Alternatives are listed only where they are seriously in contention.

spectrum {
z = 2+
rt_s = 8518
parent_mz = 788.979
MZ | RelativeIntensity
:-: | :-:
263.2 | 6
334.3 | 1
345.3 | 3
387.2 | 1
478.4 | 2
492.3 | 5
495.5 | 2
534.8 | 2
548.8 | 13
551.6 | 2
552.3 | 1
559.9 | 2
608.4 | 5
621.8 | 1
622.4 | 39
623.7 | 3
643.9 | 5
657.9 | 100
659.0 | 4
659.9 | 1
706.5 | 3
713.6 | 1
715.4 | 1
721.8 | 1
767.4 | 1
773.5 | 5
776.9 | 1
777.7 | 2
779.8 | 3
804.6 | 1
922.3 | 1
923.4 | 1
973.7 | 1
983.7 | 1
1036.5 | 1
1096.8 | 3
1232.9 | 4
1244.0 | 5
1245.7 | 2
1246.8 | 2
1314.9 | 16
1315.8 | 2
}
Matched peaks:
* 263.2 = y2
* 334.3 = y3
* 1232.9 = y9
* 345.3 = b1
* 773.5 = b3
* 983.7 = b5
* 1096.8 = b6
* 548.8 = b6^2
* 1244.0 = b7
* 622.4 = b7^2
* 1314.9 = b8
* 657.9 = b8^2
* 1315.8 = b8 M+1
Ranked matches:
1) (+229.16)-DAK(+229.16)PLLFAPF [0.99]
Calculated mass: 1575.9430 Da; Explained intensity: 76%; Bonds covered: 6 of 9; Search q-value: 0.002; Protein: Dynein heavy chain 17 (PAPYR_7802, A0ABQ8UEL3); Precursor neutral mass: 1575.943 Da; Order taken from the database: A2-K3, P4-L5, P9-F10

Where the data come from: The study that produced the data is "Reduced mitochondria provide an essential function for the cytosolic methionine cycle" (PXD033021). The material is from Paratrimastix pyriformis. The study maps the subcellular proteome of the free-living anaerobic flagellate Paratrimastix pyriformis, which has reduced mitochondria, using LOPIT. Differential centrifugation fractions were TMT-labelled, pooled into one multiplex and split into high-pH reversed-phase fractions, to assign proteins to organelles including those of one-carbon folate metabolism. The digestion used trypsin. Tandem mass spectra were obtained on Orbitrap Fusion by means of CID fragmentation. Fragment tolerance: 0.5 m/z.